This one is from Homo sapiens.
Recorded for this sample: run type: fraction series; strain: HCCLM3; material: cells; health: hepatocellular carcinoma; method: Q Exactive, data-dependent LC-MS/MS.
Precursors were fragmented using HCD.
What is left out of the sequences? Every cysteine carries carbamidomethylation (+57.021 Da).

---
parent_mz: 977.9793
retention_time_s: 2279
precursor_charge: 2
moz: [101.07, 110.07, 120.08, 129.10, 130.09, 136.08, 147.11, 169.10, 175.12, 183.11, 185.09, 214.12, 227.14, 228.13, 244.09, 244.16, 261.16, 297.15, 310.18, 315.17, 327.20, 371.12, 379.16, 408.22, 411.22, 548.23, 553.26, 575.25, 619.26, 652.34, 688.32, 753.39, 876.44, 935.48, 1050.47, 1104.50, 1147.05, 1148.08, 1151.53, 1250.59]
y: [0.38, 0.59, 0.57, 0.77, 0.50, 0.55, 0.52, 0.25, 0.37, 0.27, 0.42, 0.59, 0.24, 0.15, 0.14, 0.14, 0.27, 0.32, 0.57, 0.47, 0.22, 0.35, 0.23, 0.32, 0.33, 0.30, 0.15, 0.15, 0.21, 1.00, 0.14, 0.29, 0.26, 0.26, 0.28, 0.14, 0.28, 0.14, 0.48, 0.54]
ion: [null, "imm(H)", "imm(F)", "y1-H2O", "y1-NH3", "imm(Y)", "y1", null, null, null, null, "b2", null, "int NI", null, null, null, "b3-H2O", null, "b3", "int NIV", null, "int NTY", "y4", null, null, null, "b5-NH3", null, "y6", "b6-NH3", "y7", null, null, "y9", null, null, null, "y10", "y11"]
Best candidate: VNTYNIVTCHTPFGGFK
Match probability: 99%
Modified residues: only the fixed ones | Monoisotopic mass: 1953.9407 Da | Error: +1.7 ppm | Share of listed intensity explained: 61% | Taxon: Homo sapiens | Neutral mass: 1953.944 Da